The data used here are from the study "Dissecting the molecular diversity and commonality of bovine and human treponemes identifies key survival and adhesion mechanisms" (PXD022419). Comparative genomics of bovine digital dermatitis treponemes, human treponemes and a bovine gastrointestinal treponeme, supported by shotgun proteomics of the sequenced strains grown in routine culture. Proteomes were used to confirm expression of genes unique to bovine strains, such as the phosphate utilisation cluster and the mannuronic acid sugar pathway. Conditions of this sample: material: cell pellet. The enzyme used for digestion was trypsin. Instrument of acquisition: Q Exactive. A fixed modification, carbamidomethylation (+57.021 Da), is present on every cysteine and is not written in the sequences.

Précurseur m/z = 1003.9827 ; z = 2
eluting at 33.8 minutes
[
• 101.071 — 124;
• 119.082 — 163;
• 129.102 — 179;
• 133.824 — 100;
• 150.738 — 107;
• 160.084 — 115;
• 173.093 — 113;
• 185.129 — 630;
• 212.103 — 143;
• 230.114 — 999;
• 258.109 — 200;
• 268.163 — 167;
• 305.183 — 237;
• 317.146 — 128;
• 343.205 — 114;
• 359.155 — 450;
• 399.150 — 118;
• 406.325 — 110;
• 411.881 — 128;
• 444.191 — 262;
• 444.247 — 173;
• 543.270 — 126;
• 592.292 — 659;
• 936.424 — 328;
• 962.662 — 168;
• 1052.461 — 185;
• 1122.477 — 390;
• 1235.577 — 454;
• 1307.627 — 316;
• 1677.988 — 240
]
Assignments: y3 +SAK = 305.183, y6 +GTE = 592.292, y9 +TNE = 936.424, y11 +AD = 1122.477, y12 +L = 1235.577, b2 +LA = 185.129, b5 +TQE = 543.270, y1-H2O = 129.102, b3-H2O = 268.163, int(SAA-H2O) = 212.103, int(SAA) = 230.114, int(TQE) = 359.155, immonium Q = 101.071
Candidate sequences:
  LATQESAALADTNEGTESAK | high
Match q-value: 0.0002 | Order not fixed by the main ion series: L1-A2, T3-E5, S6-A8, A10-D11, T12-E14, G15-E17, S18-K20